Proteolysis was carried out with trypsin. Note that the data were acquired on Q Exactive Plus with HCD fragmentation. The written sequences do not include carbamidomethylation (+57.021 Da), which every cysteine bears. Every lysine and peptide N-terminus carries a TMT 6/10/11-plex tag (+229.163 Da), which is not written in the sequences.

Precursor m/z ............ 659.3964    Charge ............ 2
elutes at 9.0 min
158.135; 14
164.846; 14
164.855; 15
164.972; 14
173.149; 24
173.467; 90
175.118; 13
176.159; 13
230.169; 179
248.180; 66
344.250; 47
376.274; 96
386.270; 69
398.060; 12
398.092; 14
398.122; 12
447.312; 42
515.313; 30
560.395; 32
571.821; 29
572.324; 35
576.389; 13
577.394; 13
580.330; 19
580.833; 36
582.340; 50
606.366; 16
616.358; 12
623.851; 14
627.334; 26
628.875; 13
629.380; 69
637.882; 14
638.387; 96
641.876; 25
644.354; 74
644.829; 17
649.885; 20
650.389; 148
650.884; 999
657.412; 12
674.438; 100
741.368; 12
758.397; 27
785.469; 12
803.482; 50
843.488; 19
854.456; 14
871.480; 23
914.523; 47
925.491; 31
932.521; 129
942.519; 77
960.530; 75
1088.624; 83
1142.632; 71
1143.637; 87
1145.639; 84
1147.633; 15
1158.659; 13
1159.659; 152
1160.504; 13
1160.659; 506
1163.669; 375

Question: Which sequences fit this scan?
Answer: REENLAK
Probability: 99%
Alternatives: none

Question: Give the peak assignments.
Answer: precursor-17(2+) = 650.884 | whole tag = 230.169 | precursor-18(2+) = 650.389 | y6 = 932.521 | y4 = 674.438 | y1 = 376.274 | b6 = 942.519 | b3 = 644.354 | b1 = 386.270 | y5 = 803.482 | a6 = 914.523 | y2 = 447.312 | y3 = 560.395 | b6-17 = 925.491 | b2 = 515.313 | b4 = 758.397 | b3-17 = 627.334 | b5 = 871.480 | a5 = 843.488 | b5-17 = 854.456 | y4-17 = 657.412 | b4-17 = 741.368 | a3 = 616.358 | y5-18 = 785.469